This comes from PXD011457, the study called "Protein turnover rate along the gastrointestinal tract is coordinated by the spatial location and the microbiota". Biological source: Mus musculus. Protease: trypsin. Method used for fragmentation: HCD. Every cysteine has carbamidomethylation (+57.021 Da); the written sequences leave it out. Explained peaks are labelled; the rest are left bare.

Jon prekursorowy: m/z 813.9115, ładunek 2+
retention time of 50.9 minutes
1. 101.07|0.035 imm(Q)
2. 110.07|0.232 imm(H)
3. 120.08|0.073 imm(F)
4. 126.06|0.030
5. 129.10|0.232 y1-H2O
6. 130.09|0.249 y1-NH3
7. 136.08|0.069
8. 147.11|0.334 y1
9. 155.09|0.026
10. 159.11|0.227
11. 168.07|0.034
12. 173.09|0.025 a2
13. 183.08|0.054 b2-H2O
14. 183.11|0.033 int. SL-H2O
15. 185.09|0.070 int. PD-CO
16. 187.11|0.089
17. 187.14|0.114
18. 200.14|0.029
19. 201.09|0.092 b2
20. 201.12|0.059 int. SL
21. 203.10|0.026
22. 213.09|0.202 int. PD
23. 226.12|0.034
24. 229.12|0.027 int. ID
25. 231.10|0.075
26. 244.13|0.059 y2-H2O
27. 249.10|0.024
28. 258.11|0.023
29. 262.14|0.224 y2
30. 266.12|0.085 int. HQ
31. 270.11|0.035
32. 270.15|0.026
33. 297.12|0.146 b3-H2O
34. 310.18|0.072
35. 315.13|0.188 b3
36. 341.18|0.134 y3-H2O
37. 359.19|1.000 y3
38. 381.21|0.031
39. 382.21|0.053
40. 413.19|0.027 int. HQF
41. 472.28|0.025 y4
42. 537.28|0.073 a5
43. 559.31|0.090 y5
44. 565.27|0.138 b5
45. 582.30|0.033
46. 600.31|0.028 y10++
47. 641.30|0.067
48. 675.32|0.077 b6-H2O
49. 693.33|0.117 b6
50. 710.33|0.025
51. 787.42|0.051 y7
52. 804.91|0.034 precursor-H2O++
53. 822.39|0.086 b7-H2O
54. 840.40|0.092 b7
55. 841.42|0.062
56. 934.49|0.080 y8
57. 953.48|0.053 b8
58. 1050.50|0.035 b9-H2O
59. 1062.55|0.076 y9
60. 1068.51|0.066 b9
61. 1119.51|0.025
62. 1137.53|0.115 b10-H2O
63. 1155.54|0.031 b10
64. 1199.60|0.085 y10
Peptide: EANIHQFIDSLPDK - 99%
Mods: none
Chemical formula: C72H111N19O24
Calculated mass: 1625.8049 Da
Error: +2.2 ppm
Matched intensity: 80%
Precursor neutral mass: 1625.808 Da